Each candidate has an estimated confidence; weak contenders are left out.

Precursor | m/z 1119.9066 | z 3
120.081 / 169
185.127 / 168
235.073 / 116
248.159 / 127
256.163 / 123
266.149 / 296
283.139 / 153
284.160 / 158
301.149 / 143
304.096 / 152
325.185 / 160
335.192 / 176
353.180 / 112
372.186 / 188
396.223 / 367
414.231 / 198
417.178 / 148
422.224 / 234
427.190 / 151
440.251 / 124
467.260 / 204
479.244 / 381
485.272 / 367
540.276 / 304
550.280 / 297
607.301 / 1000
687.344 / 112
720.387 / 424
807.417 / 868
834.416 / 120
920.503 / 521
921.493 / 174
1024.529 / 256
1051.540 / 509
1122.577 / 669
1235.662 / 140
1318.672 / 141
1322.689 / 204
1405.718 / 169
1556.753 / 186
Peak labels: 120.08: immonium F, 185.13: internal-LA, 248.16: y2, 266.15: internal-SPV-18, 284.16: internal-SPV, 301.15: internal-ASAA, 335.19: y3, 422.22: y4, 479.24: y5, 550.28: y6, 607.30: y7, 720.39: y8, 807.42: y9, 920.50: y10, 1051.54: y11, 1122.58: y12, 1235.66: y13, 1322.69: y14
Match: [Carbamyl]-ALASAAPSQSIFFSPVSISMSLAMLSLGAGSSTK 0.90
Mods: carbamylation on the N-terminus | Chemical formula: C147H241N37O48S2 | Calculated mass: 3356.6996 Da | Precursor error: -0.5 ppm | Cleavages seen: 13 of 33 | Source protein: Plasma serine protease inhibitor (SERPINA5, P05154) | Residues: 55-88 | Protein's organism: Homo sapiens

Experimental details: Organism: Homo sapiens. Sample details: material: urine; clinical group: healthy; extract: protein fraction (ultrafiltration retentate, digested); fraction: fraction 3-5; method: LC-MS/MS, Q Exactive. Fragment ions were generated by HCD.